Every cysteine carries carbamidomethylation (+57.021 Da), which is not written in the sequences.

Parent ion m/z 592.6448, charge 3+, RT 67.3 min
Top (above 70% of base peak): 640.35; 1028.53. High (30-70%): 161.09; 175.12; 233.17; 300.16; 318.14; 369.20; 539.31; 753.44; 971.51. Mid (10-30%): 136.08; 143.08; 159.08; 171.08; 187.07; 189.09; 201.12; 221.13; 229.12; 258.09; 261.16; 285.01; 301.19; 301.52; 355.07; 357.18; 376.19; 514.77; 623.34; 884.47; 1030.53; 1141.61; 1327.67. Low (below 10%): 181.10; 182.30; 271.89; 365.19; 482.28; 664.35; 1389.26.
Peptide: STFIDALGSMLTGLGHR
Match probability: 0.99
Mods: none
Chemical formula: C77H126N22O24S
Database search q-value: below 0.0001
Taxon: Streptomyces peucetius
Peak annotations:
159.08	internal-TG
161.09	a2+
171.08	b2-H2O+
175.12	y1+
187.07	internal-DA
189.09	b2+
201.12	internal-ID-CO
229.12	internal-ID
233.17	internal-FI-CO
261.16	internal-FI
300.16	internal-IDA
318.14	b3-H2O+
357.18	internal-DALG
365.19	internal-GLGH
369.20	y3+
376.19	internal-FID
482.28	y4+
514.77	y10++
539.31	y5+
640.35	y6+
753.44	y7+
884.47	y8+
971.51	y9+
1028.53	y10+
1141.61	y11+
1327.67	y13+

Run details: The biological source of the sample is Streptomyces peucetius subsp. caesius. Digest: trypsin. These are HCD spectra acquired on Q Exactive HF.